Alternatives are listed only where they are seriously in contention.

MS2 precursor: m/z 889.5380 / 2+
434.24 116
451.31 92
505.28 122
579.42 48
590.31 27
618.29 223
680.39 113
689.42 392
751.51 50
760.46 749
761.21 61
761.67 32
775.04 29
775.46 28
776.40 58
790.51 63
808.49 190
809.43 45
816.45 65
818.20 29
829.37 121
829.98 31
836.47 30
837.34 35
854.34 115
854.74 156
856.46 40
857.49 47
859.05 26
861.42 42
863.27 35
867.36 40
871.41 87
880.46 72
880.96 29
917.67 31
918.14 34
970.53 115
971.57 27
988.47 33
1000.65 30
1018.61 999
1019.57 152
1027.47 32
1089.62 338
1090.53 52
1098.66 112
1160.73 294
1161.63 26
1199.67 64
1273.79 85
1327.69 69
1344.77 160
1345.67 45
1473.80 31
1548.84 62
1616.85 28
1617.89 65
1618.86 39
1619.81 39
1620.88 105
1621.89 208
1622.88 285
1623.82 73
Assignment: (tmtpro)-EALAAPIGATQK(tmtpro)
ID confidence: 0.99
Calculated monoisotopic mass: 1777.0595 Da; Precursor mass error: +1.1 ppm; Bond coverage: 11 of 11; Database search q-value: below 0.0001; Protein: phosphoserine phosphatase (KY5_1404c, A0A291Q491); Protein positions: 215-226; Neutral mass: 1777.061 Da
Annotated peaks:
y1+	451.31
y2+	579.42
y3+	680.39
y4+	751.51
y5+	808.49
y7+	1018.61
y8+	1089.62
y9+	1160.73
y10+	1273.79
y11+	1344.77
b1+	434.24
b2+	505.28
b3+	618.29
b4+	689.42
b5+	760.46
b6+	857.49
b7+	970.53
b8+	1027.47
b9+	1098.66
b10+	1199.67
y5-H2O+	790.51
y7-H2O+	1000.65
a3+	590.31
y5+ iso1	809.43
b7+ iso1	971.57
y7+ iso1	1019.57
y8+ iso1	1090.53
y9+ iso1	1161.63
y11+ iso1	1345.67

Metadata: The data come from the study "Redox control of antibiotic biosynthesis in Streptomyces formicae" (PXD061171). Sample organism: Streptomyces formicae. Sample conditions: material: whole-cell biomass; medium: SFM agar; time: 5 days growth. Proteins were proteolysed with trypsin. The spectra come from Orbitrap Eclipse, and fragmentation was by CID. Fragment tolerance: 0.5 m/z.